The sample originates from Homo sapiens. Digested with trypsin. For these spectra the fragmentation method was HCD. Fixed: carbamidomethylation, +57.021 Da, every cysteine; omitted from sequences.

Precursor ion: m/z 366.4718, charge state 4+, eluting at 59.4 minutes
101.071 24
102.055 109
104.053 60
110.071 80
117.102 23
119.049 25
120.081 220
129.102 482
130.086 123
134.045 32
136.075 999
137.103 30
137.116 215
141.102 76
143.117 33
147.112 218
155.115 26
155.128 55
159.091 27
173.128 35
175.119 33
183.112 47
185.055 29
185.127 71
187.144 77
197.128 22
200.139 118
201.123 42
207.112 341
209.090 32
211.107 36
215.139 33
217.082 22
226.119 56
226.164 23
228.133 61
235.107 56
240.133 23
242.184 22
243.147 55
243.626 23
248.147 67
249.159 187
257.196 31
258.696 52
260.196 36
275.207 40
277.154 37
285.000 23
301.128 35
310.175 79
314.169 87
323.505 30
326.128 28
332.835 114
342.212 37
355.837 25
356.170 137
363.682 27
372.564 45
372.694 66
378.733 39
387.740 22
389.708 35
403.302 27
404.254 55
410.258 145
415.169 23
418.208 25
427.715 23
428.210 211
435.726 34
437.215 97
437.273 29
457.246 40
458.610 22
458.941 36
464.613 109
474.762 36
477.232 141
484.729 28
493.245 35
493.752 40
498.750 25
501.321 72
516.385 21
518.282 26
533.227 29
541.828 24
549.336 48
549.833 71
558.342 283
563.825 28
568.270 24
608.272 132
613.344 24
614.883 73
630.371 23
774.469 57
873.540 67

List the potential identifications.
  AYINKVEELKKK [99%]

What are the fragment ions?
imm. Y = 136.075, y1-H2O = 129.102, a2 = 207.112, y9^2 = 558.342, y1 = 147.112, y10^3 = 410.258, y1-NH3 = 130.086, y11^3 = 464.613, imm. E = 102.055, y10^2 = 614.883, y8^2 = 501.321, y9-NH3^2 = 549.833, y7 = 873.540, y6 = 774.469, b2 = 235.107, y4^2 = 258.696, y9-H2O^2 = 549.336, y9^3 = 372.564, y2 = 275.207, y6-H2O^2 = 378.733, NKV internal = 342.212, y2-H2O = 257.196, y7^2 = 437.273, y3 = 403.302, y6^2 = 387.740, y4 = 516.385